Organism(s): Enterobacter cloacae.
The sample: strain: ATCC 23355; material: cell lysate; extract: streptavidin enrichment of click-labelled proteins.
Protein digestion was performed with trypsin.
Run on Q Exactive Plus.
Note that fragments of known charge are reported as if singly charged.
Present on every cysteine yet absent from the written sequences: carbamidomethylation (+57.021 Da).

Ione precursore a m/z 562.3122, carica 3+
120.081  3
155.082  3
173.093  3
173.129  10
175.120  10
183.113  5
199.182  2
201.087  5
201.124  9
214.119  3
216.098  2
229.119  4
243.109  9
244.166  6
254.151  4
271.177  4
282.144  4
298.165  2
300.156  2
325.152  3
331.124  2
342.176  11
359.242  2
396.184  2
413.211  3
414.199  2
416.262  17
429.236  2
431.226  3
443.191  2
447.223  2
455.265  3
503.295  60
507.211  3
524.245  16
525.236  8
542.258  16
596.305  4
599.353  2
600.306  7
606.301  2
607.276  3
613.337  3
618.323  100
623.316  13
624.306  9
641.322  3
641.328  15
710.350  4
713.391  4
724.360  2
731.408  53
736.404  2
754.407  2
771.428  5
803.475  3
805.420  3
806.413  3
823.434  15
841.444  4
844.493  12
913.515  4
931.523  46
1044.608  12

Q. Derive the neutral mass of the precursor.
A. Neutral mass: 1683.915 Da; formula: (m/z − 1.00728) × 3.

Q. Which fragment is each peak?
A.
618.323	y6+
503.295	y5+
731.408	y7+
931.523	y9+
416.262	y4+
542.258	b5+
524.245	b5-H2O+
823.434	b8-H2O+
641.328	b6+
623.316	b6-H2O+
844.493	y8+
1044.608	y10+
342.176	int VNQ
175.120	y1+
173.129	int IS-CO
243.109	int NQ
624.306	b6-NH3+
201.124	int IS
525.236	b5-NH3+
600.306	y6-H2O+
183.113	int IS-H2O
201.087	b2+
913.515	y9-H2O+
713.391	y7-H2O+
282.144	b3-H2O+
229.119	int LD
841.444	b8+
271.177	y2-NH3+
613.337	a6+
455.265	int NQVI
173.093	a2+
214.119	int VN
754.407	b7+
331.124	int DSGA
396.184	b4-H2O+
414.199	b4+
429.236	int SLLD
359.242	y3+
216.098	int SGA
300.156	b3+
736.404	b7-H2O+

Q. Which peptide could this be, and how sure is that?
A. EAVNQVISLLDSGALR (99%)

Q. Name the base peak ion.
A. That peak, m/z 618.323, is y6+: the last 6 residues (DSGALR), charge 1+.

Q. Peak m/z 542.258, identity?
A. The ion b5+ accounts for m/z 542.258: the first 5 residues (EAVNQ), charge 1+.